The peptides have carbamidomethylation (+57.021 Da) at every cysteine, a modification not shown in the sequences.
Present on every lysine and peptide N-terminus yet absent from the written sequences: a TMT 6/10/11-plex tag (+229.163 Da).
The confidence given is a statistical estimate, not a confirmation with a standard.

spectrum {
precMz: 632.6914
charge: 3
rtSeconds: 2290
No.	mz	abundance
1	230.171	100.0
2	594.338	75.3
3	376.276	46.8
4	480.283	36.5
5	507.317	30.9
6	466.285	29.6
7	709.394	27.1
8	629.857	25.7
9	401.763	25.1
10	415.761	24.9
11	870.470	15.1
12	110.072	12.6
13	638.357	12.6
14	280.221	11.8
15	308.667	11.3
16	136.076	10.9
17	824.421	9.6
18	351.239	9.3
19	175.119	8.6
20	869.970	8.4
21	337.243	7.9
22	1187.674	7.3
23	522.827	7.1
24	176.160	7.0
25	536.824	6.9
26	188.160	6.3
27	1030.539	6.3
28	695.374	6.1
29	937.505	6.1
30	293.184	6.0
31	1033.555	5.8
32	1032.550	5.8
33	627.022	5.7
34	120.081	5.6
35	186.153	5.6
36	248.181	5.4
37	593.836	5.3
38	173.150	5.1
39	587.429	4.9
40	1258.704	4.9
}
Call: KNEELDAMMK
Probability: 99%
Molecular formula: C73[13C]12H145N16[15N]3O24S2
Share of listed intensity explained: 67%
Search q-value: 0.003
Neutral mass: 1895.052 Da
Peptide ends: one end was not made by the enzyme
Stretches of unproven order: none
Assignments:
whole tag	230.171
b(2)²⁺	351.239
y(1)	376.276
b(3)²⁺	415.761
b(4)²⁺	480.283
y(2)	507.317
b(5)²⁺	536.824
b(1)	587.429
b(6)²⁺	594.338
b(7)²⁺	629.857
y(3)	638.357
b(8)²⁺	695.374
y(4)	709.394
y(5)	824.421
y(6)	937.505
b(6)	1187.674
b(7)	1258.704

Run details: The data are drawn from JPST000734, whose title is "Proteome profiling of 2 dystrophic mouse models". Sample origin: Mus musculus. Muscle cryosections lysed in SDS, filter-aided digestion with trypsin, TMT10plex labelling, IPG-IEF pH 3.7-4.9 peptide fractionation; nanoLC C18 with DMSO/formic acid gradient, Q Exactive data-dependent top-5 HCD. Recorded for this sample: strain: C57BL/6 background; material: tibialis anterior muscle; health: mixed: healthy and Duchenne muscular dystrophy models; time: 16 weeks of age; multiplexed genotypes: wild type, mdx, mdx52 (3 mice each); fraction: IEF fraction 65. Digestion protease: trypsin. Run on Q Exactive, fragmented with HCD.